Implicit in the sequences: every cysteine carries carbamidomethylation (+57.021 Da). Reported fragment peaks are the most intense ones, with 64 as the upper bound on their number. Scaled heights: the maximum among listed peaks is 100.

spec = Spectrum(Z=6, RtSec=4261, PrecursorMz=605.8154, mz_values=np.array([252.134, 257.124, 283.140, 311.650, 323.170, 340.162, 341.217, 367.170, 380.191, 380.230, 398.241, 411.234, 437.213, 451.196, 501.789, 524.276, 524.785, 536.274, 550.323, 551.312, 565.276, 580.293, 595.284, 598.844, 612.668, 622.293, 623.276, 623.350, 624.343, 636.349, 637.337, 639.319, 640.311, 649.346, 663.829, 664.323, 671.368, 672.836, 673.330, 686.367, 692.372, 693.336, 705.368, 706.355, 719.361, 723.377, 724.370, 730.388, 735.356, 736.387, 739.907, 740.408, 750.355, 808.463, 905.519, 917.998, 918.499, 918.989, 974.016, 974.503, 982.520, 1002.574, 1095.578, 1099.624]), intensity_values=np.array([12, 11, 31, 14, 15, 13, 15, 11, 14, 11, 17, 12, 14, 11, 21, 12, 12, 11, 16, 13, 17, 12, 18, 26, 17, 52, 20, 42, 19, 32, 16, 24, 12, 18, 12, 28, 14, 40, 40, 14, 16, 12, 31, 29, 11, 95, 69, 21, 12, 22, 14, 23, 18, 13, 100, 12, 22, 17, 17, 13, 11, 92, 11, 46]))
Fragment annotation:
internal PPG	252.134
internal AQG	257.124
internal PQG	283.140
internal PPQ	323.170
internal PGNA	340.162
y3	341.217
internal PQGP	380.191
y4-18	380.230
y4	398.241
b4	411.234
internal PPGNA	437.213
y10^2	501.789
internal PPGNAQ	565.276
b12^2	580.293
internal PQGPQS	595.284
y12^2	598.844
y6	623.350
b6	636.349
b14-18^2	663.829
b14-17^2	664.323
b14^2	672.836
b7-18	705.368
b7-17	706.355
b7	723.377
y22^3	730.388
y15^2	739.907
y15^2 iso1	740.408
y8	808.463
y9	905.519
y19^2	917.998
y19^2 iso1	918.499
y20-17^2	974.016
b10	974.503
y20^2	982.520
y10	1002.574
y11	1099.624
Peptide candidates:
* KPQGPQSPPGNAQGPPQQ(deam)GGNKPQGPPPPGKPQGPPK, 40%
* KPQGPQSPPGNAQGPPQQGGN(deam)KPQGPPPPGKPQGPPK, 30%
* KPQGPQSPPGNAQGPPQQGGNKPQGPPPPGKPQGPPK picked at isotope +1, 15%
* KPQGPQSPPGNAQGPPQQGGNKPQ(deam)GPPPPGKPQGPPK, 5%
Source protein: Uncharacterized protein (LOC695018, A0A5F8A3D5)
Protein positions: 46-82
Taxon: Macaca mulatta
Measured neutral mass: 3628.849 Da

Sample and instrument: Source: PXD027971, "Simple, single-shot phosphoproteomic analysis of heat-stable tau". The study's record names Macaca mulatta and Rattus norvegicus. Recorded for this sample: material: dorsolateral prefrontal cortex; time: 19.5 years of age; age group: aged, low tau phosphorylation; extract: heat-stable fraction, TiO2 phosphopeptide enrichment. The sample was digested using trypsin. MS/MS acquired on Q Exactive.